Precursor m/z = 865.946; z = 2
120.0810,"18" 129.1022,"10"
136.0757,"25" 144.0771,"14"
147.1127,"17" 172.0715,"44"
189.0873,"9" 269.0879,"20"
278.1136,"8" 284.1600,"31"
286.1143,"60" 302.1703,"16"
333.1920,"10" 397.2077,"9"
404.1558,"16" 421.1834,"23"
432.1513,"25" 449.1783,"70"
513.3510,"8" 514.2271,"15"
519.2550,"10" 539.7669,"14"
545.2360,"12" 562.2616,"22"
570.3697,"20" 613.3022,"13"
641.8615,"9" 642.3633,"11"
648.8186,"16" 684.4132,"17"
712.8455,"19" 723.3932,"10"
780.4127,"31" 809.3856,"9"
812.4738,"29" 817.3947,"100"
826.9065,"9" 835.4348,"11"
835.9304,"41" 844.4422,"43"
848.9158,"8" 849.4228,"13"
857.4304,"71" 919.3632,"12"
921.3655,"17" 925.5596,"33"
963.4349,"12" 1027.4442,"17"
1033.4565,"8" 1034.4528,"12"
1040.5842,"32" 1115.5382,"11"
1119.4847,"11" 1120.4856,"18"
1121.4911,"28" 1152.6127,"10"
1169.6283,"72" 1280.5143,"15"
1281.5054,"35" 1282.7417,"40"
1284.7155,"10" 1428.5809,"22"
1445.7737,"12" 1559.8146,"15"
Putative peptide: (carb)-QNYIEDLQNGPIRK
Confidence in the match: very strong, 99%
Next best: n/a
Modifications: carbamylation on the N-terminus
Monoisotopic mass: 1729.8747 Da
Matched intensity: 50%
Bonds covered: 11 of 13
Protein match: RNA/RNP complex-1-interacting phosphatase (DUSP11, O75319)
Species: Homo sapiens
Neutral mass: 1729.877 Da
Residues the ladder does not order: P11-R13
Matched peaks: y1-H2O = 129.1022, imm. Y = 136.0757, a1 = 144.0771, y1 = 147.1127, b1 = 172.0715, b2-NH3 = 269.0879, internal NY = 278.1136, b2 = 286.1143, a3 = 421.1834, b3-NH3 = 432.1513, b3 = 449.1783, y4 = 513.3510, b4-NH3 = 545.2360, b4 = 562.2616, y5 = 570.3697, y11++ = 641.8615, y11++ M+1 = 642.3633, y6 = 684.4132, y12++ = 723.3932, y13++ = 780.4127, y7 = 812.4738, parent-NH3++ = 857.4304, y8 = 925.5596, y9 = 1040.5842, y10 = 1169.6283, y12 = 1445.7737, y13 = 1559.8146

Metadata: The biological material was derived from Homo sapiens. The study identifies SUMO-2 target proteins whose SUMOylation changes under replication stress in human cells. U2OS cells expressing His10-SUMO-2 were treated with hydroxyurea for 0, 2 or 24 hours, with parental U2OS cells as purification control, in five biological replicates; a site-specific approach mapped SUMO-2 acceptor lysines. Conditions of this sample: strain: U2OS; treatment: hydroxyurea; time: 24 h; extract: His10-SUMO-2 conjugate purification (denaturing). The proteins had been digested by trypsin. The fragmentation method was HCD.